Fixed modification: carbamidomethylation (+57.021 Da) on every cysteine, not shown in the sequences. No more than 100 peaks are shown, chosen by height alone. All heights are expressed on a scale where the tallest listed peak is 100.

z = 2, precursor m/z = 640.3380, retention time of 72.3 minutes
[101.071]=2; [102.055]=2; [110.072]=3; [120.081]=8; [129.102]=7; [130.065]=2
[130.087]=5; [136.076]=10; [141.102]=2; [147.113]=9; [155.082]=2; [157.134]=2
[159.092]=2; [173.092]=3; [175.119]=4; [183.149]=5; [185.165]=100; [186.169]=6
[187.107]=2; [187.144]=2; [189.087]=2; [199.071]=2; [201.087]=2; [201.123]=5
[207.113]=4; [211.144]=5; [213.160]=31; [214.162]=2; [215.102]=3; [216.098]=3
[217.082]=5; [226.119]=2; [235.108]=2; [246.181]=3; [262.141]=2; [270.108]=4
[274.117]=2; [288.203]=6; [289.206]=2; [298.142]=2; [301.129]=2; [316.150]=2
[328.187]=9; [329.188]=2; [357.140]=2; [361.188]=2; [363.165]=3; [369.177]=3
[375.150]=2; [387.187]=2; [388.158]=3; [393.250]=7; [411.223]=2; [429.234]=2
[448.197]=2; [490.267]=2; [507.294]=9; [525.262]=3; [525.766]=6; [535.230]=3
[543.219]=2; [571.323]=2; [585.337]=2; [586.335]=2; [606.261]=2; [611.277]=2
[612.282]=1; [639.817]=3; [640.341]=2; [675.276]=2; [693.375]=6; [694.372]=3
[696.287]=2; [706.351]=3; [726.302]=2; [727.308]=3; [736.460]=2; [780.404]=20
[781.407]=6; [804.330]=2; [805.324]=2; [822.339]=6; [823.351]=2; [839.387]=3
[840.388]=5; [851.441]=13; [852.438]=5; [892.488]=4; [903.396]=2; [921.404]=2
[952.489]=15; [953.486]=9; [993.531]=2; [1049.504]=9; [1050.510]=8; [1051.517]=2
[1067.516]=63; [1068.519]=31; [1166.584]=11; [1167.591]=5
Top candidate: IVDTASWNFVK
Est. probability: 99%
Other contenders: none in contention
Modified residues: none; Theoretical neutral mass: 1278.6608 Da; Backbone bonds with an ion: 10 of 10; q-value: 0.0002; Neutral mass: 1278.661 Da; Order not shown by the fragments: none
Fragment assignments:
F immonium 120.081
y1-H2O 129.102
y1-NH3 130.087
y1 147.113
int TA-H2O 155.082
W immonium 159.092
int TA 173.092
a2 185.165
a2 isotope 186.169
int VD-CO 187.107
int DT-CO 189.087
int DT-H2O 199.071
b2 213.160
b2 isotope 214.162
int VD 215.102
int DT 217.082
y2 246.181
int SW 274.117
int VDT-H2O 298.142
int WN 301.129
int VDT 316.150
b3 328.187
b3 isotope 329.188
int NFV 361.188
int DTAS 375.150
int VDTA 387.187
int SWN 388.158
y3 393.250
b4-H2O 411.223
b4 429.234
int WNF 448.197
y4-NH3 490.267
y4 507.294
int SWNF 535.230
prec++ 640.341
y5 693.375
y5 isotope 694.372
y6 780.404
y6 isotope 781.407
y7 851.441
y7 isotope 852.438
y8 952.489
y8 isotope 953.486
y9-H2O 1049.504
y9-H2O isotope 1050.510
y9-H2O 2nd isotope 1051.517
y9 1067.516
y9 isotope 1068.519
y10 1166.584
y10 isotope 1167.591

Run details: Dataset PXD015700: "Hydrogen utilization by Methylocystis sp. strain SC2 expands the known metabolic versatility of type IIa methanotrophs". Taxon: Methylocystis hydrogenophila. Cell pellets lysed by sonication in 2% sodium deoxycholate with TCEP at 95 °C, alkylated with iodoacetamide, digested with LysC and trypsin, SDC removed with TFA, C18 desalted; label-free LC-MS/MS on Q Exactive. Sample conditions: strain: SC2; material: cells. Digestion of the proteins employed trypsin. The instrument used was Q Exactive.